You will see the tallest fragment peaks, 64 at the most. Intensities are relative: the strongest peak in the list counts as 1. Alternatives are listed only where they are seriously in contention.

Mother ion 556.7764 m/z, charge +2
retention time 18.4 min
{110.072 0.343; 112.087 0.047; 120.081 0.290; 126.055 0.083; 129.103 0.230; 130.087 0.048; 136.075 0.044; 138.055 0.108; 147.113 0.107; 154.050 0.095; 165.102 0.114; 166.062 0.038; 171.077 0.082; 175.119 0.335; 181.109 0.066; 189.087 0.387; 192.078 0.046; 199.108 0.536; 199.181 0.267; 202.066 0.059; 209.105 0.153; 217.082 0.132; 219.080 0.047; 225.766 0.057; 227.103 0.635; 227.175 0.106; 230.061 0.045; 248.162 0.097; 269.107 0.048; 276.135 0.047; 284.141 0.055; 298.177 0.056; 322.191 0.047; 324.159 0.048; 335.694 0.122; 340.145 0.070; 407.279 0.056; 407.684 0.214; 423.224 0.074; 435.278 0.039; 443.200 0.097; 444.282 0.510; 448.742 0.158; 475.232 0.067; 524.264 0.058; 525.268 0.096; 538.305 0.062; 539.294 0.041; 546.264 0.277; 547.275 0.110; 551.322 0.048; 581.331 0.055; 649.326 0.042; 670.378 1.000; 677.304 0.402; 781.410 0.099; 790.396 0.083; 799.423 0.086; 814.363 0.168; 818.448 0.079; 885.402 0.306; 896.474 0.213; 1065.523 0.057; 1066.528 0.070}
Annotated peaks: 147.113 y1 +K, 248.162 y2 +T, 444.282 y4 +PV, 670.378 y6 +PE, 335.694 y6(2+), 799.423 y7 +E, 896.474 y8 +P, 448.742 y8(2+), 217.082 b2 +SE, 129.103 y1-18, 130.087 y1-17, 781.410 y7-18, 189.087 a2, 298.177 int(PVT), 324.159 int(PEP), 423.224 int(PEPV), 649.326 int(PEPEPV)
Rank 1: SEPEPEPVTK [confident, 99%]
PTMs: none
Chemical formula: C48H77N11O19
Mass error: -1.3 ppm
Explained intensity: 35%
Bonds covered: 6 of 9
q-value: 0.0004
Neutral mass: 1111.538 Da

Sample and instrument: Protein digestion was performed with trypsin. Fragmentation type: HCD.